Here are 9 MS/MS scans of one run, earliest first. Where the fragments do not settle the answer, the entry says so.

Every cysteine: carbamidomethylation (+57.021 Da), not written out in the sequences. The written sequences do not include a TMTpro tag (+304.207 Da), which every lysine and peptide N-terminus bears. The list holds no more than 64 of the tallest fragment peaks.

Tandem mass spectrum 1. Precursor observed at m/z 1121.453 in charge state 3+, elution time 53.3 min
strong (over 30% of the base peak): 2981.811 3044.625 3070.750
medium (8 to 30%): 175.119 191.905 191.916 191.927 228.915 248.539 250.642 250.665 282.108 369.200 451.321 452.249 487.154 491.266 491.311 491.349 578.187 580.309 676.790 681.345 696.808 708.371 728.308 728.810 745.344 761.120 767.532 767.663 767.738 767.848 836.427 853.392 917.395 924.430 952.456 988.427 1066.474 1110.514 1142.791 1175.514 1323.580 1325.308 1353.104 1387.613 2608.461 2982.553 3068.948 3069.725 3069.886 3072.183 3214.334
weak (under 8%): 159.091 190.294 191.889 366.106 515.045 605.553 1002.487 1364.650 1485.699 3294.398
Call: M[Oxidation]GAQQDDGNDVCPTS[Phospho]PDWAGDM[Oxidation]TQGHR (85%)
Protein's organism: Mus musculus
Identified fragments: 159.091 [imm. W], 175.119 [y1], 366.106 [int. PTS[Phospho]], 369.200 [y3], 452.249 [b1], 491.266 [b2-H2O], 578.187 [int. PTS[Phospho]PD], 580.309 [b3], 681.345 [y6-CH4SO], 708.371 [b4], 728.308 [y6-NH3], 745.344 [y6], 836.427 [b5], 853.392 [y8-CH4SO], 917.395 [y8], 924.430 [y9-CH4SO], 988.427 [y9], 1002.487 [b7-CH4SO], 1066.474 [b7], 1110.514 [y10-CH4SO]

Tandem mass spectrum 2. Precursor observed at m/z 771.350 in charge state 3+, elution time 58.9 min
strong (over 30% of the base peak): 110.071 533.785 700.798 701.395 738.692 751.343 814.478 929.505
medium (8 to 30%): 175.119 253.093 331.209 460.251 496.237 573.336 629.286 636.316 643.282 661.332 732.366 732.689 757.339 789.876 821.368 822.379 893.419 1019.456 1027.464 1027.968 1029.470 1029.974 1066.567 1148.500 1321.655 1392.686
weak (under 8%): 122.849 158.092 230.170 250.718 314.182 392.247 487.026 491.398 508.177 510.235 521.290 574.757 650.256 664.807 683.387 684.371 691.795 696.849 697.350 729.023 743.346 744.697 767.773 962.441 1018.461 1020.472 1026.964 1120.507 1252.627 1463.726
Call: SEDDAAS[Phospho]GEHDIQIEGVR (99%)
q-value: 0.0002; Protein's organism: Mus musculus
Identified fragments: 110.071 [imm. H], 158.092 [y1-NH3], 175.119 [y1], 253.093 [int. HD], 314.182 [y3-NH3], 331.209 [y3], 392.247 [b1], 460.251 [y4], 521.290 [b2], 533.785 [y9²⁺], 573.336 [y5], 636.316 [b3], 643.282 [b10-H3PO4²⁺], 661.332 [y12-H3PO4²⁺], 683.387 [y6-H2O], 684.371 [y6-NH3], 696.849 [y13-H3PO4²⁺], 697.350 [y13-H3PO4²⁺ M+1], 700.798 [b11-H3PO4²⁺], 701.395 [y6], 732.366 [y14-H3PO4²⁺], 738.692 [precursor-H3PO4³⁺], 751.343 [b4], 757.339 [b12-H3PO4²⁺], 789.876 [y15-H3PO4²⁺], 814.478 [y7], 821.368 [b13-H3PO4²⁺], 822.379 [b5], 893.419 [b6], 929.505 [y8], 962.441 [b7-H3PO4], 1019.456 [b8-H3PO4], 1020.472 [b17-H3PO4²⁺], 1066.567 [y9], 1148.500 [b9-H3PO4], 1252.627 [y11], 1321.655 [y12-H3PO4], 1392.686 [y13-H3PO4], 1463.726 [y14-H3PO4]

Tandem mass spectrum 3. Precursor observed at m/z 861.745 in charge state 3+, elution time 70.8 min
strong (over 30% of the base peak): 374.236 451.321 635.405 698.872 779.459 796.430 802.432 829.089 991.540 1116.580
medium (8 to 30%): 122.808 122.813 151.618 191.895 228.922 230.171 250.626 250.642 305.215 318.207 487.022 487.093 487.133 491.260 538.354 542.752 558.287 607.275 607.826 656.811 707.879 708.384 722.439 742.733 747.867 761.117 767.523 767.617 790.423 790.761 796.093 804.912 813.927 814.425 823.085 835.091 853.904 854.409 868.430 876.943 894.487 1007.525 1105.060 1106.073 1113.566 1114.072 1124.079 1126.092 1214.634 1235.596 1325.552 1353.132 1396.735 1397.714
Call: S[Phospho]PERTEEVLS[Phospho]PDGSPSK (99%)
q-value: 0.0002; Protein's organism: Mus musculus
Identified fragments: 305.215 [intact tag], 318.207 [y3²⁺], 451.321 [y1], 538.354 [y2], 542.752 [b6²⁺], 558.287 [b7-H3PO4²⁺], 607.275 [b7²⁺], 607.826 [b8-H3PO4²⁺], 635.405 [y3], 656.811 [b8²⁺], 722.439 [y4], 747.867 [b10-H3PO4²⁺], 779.459 [y5], 829.089 [precursor-H3PO4³⁺], 853.904 [b12-H3PO4²⁺], 854.409 [b4], 894.487 [y6], 991.540 [y7], 1007.525 [y16-H3PO4²⁺], 1214.634 [b8-H3PO4]

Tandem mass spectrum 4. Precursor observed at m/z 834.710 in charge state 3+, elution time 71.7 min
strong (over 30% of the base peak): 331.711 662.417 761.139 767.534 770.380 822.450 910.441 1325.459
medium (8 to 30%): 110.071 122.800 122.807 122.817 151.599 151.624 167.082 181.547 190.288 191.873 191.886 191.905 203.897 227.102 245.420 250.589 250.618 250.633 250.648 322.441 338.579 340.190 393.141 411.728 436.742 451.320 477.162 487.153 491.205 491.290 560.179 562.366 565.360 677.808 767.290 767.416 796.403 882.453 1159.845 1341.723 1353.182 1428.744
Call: SETSSNPS[Phospho]S[Phospho]PEICPNK (90%)
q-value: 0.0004; Protein's organism: Mus musculus
Identified fragments: 331.711 [y3²⁺], 340.190 [int. PEI], 411.728 [y4²⁺], 451.320 [y1], 565.360 [y2], 662.417 [y3], 796.403 [b5], 822.450 [y4], 882.453 [a6], 910.441 [b6]

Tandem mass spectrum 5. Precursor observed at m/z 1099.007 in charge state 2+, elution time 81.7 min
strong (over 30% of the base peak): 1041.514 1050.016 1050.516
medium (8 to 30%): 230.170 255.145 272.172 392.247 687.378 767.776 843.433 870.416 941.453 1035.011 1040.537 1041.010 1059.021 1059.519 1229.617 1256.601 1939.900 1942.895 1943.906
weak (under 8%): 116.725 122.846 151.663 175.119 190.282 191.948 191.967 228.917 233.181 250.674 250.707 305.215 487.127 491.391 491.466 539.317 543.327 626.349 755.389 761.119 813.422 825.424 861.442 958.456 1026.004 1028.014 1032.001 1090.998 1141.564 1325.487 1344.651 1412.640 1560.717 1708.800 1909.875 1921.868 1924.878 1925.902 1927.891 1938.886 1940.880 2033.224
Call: SFSEDAVTDSS[Phospho]GSGTLPR (75%); else SFSEDAVTDS[Phospho]SGSGTLPR (20%)
Protein's organism: Mus musculus
Identified fragments (first sequence): 175.119 [y1], 255.145 [y2-NH3], 272.172 [y2], 305.215 [intact tag], 392.247 [b1], 539.317 [b2], 543.327 [y5], 626.349 [b3], 687.378 [y7], 755.389 [b4], 843.433 [y9-H3PO4], 870.416 [b5], 941.453 [b6], 958.456 [y10-H3PO4], 1050.016 [precursor-H3PO4²⁺], 1050.516 [precursor-H3PO4²⁺ M+1], 1141.564 [b8], 1229.617 [y13-H3PO4], 1256.601 [b9], 1344.651 [y14-H3PO4], 1412.640 [b11-H3PO4], 1560.717 [y16-H3PO4]

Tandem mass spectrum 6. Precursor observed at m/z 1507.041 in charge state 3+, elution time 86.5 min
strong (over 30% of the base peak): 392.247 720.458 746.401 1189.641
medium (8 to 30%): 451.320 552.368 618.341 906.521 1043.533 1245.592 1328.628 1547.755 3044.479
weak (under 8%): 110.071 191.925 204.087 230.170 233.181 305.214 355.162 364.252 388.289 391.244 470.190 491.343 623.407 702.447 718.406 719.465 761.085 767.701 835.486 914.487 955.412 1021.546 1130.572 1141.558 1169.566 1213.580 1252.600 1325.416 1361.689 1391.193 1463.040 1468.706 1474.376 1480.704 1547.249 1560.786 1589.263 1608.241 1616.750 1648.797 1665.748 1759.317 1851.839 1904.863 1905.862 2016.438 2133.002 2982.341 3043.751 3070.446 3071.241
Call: SPEQPAESDT[Phospho]PSELELSGHGPAAEASGAAGDPADADPATK (95%)
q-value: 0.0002; Protein's organism: Mus musculus
Identified fragments: 110.071 [imm. H], 305.214 [intact tag], 355.162 [int. PEQ], 364.252 [a1], 392.247 [b1], 451.320 [y1], 470.190 [int. PADAD], 552.368 [y2], 618.341 [b3], 623.407 [y3], 702.447 [y4-H2O], 718.406 [a4], 720.458 [y4], 746.401 [b4], 835.486 [y5], 906.521 [y6], 914.487 [b6], 1021.546 [y7], 1043.533 [b7], 1130.572 [b8], 1169.566 [y23²⁺], 1189.641 [y9], 1245.592 [b9], 1328.628 [b10-H3PO4], 1361.689 [y11], 1474.376 [precursor-H3PO4³⁺], 1547.249 [y30²⁺], 1547.755 [y30²⁺ M+1], 1560.786 [y14], 1616.750 [b31-H3PO4²⁺], 1665.748 [b31²⁺]

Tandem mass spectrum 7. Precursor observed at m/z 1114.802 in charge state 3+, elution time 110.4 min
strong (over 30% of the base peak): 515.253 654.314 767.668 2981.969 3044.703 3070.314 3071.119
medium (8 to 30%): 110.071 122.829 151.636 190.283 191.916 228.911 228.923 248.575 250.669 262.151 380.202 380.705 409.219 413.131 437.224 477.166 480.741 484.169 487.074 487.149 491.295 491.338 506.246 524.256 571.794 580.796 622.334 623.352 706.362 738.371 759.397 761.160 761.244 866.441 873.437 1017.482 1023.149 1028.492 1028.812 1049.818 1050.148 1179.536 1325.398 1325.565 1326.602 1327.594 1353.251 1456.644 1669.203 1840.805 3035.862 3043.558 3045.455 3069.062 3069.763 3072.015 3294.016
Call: STEHNSSLM[Oxidation]VSES[Phospho]EFES[Phospho]DQDTLFSR (65%); else STEHNSSLM[Oxidation]VS[Phospho]ESEFES[Phospho]DQDTLFSR (30%)
Protein's organism: Mus musculus
Identified fragments (first sequence): 110.071 [imm. H], 262.151 [y2], 380.202 [b4²⁺], 409.219 [y3], 437.224 [b5²⁺], 480.741 [b6²⁺], 515.253 [b7-H2O²⁺], 524.256 [b7²⁺], 571.794 [b8-H2O²⁺], 580.796 [b8²⁺], 622.334 [b3], 623.352 [y5], 654.314 [b9²⁺], 738.371 [y6], 759.397 [b4], 866.441 [y7], 873.437 [b5], 1179.536 [y10-H3PO4], 1326.602 [y11-H3PO4], 1327.594 [y11-H3PO4 M+1]

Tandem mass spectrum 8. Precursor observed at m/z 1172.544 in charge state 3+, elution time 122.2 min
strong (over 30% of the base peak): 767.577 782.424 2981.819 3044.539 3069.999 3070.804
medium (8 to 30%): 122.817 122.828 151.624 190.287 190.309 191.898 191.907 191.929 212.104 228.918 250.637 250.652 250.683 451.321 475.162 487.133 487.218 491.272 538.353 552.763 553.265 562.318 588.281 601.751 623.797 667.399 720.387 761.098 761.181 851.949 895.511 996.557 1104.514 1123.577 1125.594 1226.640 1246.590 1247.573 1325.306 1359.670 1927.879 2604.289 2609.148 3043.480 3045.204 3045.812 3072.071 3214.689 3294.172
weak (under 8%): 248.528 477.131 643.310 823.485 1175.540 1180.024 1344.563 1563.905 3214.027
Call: GAESAES[Phospho]ADAAIMNNDPNFTETIDESK (95%)
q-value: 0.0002; Protein's organism: Mus musculus
Identified fragments: 451.321 [y1], 475.162 [int. MNND], 538.353 [y2], 562.318 [b3], 667.399 [y3], 720.387 [b5], 782.424 [y4], 895.511 [y5], 996.557 [y6], 1104.514 [b9-H3PO4], 1125.594 [y7], 1175.540 [b10-H3PO4], 1226.640 [y8], 1246.590 [b11-H3PO4], 1344.563 [b11], 1359.670 [b12-H3PO4]

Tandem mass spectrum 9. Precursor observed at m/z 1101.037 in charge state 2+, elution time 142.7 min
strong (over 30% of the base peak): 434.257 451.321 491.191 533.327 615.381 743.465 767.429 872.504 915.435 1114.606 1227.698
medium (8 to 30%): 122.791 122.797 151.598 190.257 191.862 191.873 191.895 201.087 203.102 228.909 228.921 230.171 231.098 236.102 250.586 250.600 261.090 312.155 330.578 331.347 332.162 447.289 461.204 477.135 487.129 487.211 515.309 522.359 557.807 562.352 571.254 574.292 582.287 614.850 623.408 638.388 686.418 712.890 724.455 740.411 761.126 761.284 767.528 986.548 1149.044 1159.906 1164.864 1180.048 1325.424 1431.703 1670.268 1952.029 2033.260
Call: EVPLENQLQS[Phospho]MEVTEA (90%)
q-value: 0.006; Protein's organism: Mus musculus
Identified fragments: 201.087 [y2-H2O], 434.257 [b1], 461.204 [int. MEVT], 515.309 [b2-H2O], 533.327 [b2], 582.287 [int. PLENQ], 743.465 [b4], 872.504 [b5], 986.548 [b6], 1114.606 [b7], 1227.698 [b8]

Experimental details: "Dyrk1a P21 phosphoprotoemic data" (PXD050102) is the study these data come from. The sample is from Mus musculus. The study characterises knock-in mice carrying a human autism-linked Dyrk1a frameshift mutation (I48K) and tests whether early chronic lithium treatment rescues their phenotypes. Whole-brain phospho-proteomes were compared between wild-type and mutant mice, vehicle- or lithium-treated, at postnatal day 21. Only two fraction runs are deposited, so each run likely holds several conditions. Sample details: material: whole brain; time: postnatal day 21; extract: phosphopeptide immunoaffinity enrichment. Protease: trypsin. These are HCD spectra acquired on Orbitrap Fusion.